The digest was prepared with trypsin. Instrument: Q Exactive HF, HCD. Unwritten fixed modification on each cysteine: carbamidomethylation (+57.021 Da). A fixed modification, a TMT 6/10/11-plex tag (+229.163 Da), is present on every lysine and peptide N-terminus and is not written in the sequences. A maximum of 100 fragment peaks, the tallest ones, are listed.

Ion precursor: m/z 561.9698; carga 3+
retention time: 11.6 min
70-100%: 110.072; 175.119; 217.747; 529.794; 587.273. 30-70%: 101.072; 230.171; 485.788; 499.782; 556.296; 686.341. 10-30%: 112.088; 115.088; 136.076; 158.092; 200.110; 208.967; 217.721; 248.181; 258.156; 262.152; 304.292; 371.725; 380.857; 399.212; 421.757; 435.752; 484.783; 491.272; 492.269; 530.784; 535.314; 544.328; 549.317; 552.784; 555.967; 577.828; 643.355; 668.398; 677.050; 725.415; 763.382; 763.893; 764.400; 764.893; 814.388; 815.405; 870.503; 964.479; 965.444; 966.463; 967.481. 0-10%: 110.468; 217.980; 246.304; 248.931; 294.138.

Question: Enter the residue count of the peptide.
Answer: Number of residues: 13.

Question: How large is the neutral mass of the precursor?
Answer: From (m/z − 1.00728) × 3 we get 1682.888 Da.

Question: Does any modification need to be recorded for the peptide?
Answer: No reportable modification.

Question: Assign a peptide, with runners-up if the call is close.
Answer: RLEGGQQVGMHSR, 0.99

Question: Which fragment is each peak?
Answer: immonium Q at 101.072 | immonium H at 110.072 | immonium R-17 at 112.088 | y1-17 at 158.092 | y1 at 175.119 | y3(2+) at 200.110 | tag ion at 230.171 | y2 at 262.152 | y5(2+) at 294.138 | b5(2+) at 371.725 | y3 at 399.212 | b6(2+) at 435.752 | b7-17(2+) at 491.272 | b7(2+) at 499.782 | b8(2+) at 549.317 | precursor-18(3+) at 555.967 | precursor-17(3+) at 556.296 | b9(2+) at 577.828 | y5 at 587.273 | b10(2+) at 643.355 | b4-17 at 668.398 | y6 at 686.341 | b5-17 at 725.415 | y7 at 814.388 | b6 at 870.503

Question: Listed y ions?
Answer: y1, y2, y3, y5, y6 and y7.